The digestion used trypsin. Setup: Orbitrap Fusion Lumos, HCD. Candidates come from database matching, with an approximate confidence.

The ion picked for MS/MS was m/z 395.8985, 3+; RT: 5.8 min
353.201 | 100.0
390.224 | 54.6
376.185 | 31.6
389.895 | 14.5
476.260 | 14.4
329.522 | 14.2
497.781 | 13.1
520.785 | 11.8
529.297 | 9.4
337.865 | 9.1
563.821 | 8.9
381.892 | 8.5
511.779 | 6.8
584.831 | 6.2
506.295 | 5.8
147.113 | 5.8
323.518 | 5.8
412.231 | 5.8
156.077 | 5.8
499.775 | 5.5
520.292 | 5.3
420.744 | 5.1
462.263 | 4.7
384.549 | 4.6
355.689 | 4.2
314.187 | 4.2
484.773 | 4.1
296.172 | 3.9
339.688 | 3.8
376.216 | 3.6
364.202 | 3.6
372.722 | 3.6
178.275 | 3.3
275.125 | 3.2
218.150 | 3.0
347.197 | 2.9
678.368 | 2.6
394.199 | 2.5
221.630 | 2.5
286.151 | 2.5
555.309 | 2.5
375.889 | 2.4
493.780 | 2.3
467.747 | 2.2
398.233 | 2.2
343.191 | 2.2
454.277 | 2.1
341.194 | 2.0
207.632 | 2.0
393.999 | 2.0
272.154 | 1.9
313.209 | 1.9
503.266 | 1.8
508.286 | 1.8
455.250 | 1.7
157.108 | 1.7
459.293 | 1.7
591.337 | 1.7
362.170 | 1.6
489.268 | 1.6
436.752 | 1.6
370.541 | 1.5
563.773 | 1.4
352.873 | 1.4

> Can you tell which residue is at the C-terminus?
K, that is, lysine.

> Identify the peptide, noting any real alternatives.
RREERLQAK
Chance of being right: 0.99

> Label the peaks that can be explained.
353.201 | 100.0 [unassigned]
390.224 | 54.6 [p-NH3 3+]
376.185 | 31.6 [unassigned]
389.895 | 14.5 [p-H2O 3+]
476.260 | 14.4 [b7-NH3 2+]
329.522 | 14.2 [unassigned]
497.781 | 13.1 [unassigned]
520.785 | 11.8 [unassigned]
529.297 | 9.4 [unassigned]
337.865 | 9.1 [unassigned]
563.821 | 8.9 [unassigned]
381.892 | 8.5 [unassigned]
511.779 | 6.8 [b8-NH3 2+]
584.831 | 6.2 [unassigned]
506.295 | 5.8 [unassigned]
147.113 | 5.8 [y1]
323.518 | 5.8 [unassigned]
412.231 | 5.8 [b6-NH3 2+]
156.077 | 5.8 [unassigned]
499.775 | 5.5 [unassigned]
520.292 | 5.3 [b8 2+]
420.744 | 5.1 [b6 2+]
462.263 | 4.7 [unassigned]
384.549 | 4.6 [unassigned]
355.689 | 4.2 [b5-NH3 2+]
314.187 | 4.2 [unassigned]
484.773 | 4.1 [b7 2+]
296.172 | 3.9 [unassigned]
339.688 | 3.8 [unassigned]
376.216 | 3.6 [unassigned]
364.202 | 3.6 [b5 2+]
372.722 | 3.6 [y6 2+]
178.275 | 3.3 [unassigned]
275.125 | 3.2 [unassigned]
218.150 | 3.0 [y2]
347.197 | 2.9 [unassigned]
678.368 | 2.6 [unassigned]
394.199 | 2.5 [unassigned]
221.630 | 2.5 [b3 2+]
286.151 | 2.5 [b4 2+]
555.309 | 2.5 [unassigned]
375.889 | 2.4 [unassigned]
493.780 | 2.3 [unassigned]
467.747 | 2.2 [unassigned]
398.233 | 2.2 [unassigned]
343.191 | 2.2 [unassigned]
454.277 | 2.1 [unassigned]
341.194 | 2.0 [unassigned]
207.632 | 2.0 [unassigned]
393.999 | 2.0 [unassigned]
272.154 | 1.9 [unassigned]
313.209 | 1.9 [b2]
503.266 | 1.8 [unassigned]
508.286 | 1.8 [unassigned]
455.250 | 1.7 [unassigned]
157.108 | 1.7 [b2 2+]
459.293 | 1.7 [y4]
591.337 | 1.7 [unassigned]
362.170 | 1.6 [unassigned]
489.268 | 1.6 [unassigned]
436.752 | 1.6 [unassigned]
370.541 | 1.5 [unassigned]
563.773 | 1.4 [unassigned]
352.873 | 1.4 [unassigned]

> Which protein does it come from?
Large ribosomal subunit protein eL19 (RPL19, P84098, Homo sapiens), residues 172 to 180.